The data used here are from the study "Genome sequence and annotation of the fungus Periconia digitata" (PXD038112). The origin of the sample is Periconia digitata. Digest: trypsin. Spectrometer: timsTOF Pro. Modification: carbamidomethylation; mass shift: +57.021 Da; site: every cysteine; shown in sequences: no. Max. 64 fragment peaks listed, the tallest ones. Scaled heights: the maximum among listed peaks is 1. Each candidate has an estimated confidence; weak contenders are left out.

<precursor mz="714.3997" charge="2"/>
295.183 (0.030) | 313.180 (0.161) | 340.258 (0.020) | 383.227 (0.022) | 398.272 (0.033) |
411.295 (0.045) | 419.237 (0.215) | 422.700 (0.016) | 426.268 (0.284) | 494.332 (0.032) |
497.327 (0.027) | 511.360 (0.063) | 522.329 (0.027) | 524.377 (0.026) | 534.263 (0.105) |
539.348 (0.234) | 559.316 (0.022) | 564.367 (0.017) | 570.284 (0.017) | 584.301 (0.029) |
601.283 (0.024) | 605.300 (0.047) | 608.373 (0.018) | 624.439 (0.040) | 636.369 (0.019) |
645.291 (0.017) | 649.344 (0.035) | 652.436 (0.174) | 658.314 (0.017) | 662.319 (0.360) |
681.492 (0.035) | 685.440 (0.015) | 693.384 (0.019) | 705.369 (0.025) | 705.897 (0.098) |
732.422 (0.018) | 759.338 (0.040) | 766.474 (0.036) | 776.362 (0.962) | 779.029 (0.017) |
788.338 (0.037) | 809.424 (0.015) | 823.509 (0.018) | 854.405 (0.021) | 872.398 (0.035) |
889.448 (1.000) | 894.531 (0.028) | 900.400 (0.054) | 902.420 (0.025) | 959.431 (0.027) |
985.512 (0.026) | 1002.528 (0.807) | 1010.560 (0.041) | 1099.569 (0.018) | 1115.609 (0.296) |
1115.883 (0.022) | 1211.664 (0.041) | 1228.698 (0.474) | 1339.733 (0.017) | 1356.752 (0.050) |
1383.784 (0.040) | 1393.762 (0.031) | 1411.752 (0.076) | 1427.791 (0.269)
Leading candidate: AQLLLLNGADPFR, very high
Modified residues: none
Intensity explained: 85%
Bond coverage: 10 of 12
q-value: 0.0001
Source protein: PH domain-containing protein (PDIGIT_LOCUS9744, A0A9W4UIK5)
Assignments: y8 (889.448); y7 (776.362); y9 (1002.528); y11 (1228.698); y6 (662.319); y10 (1115.609); b4 (426.268); parent (1427.791); b5 (539.348); y3 (419.237); b6 (652.436); b3 (313.180); y4 (534.263); a5 (511.360); y12 (1356.752); y5 (605.300); y11-17 (1211.664); a6 (624.439); y7-17 (759.338); b7 (766.474); a4 (398.272); b9 (894.531); b5-17 (522.329); y9-17 (985.512); internal LLL (340.258); b8 (823.509); y12-17 (1339.733); y6-17 (645.291)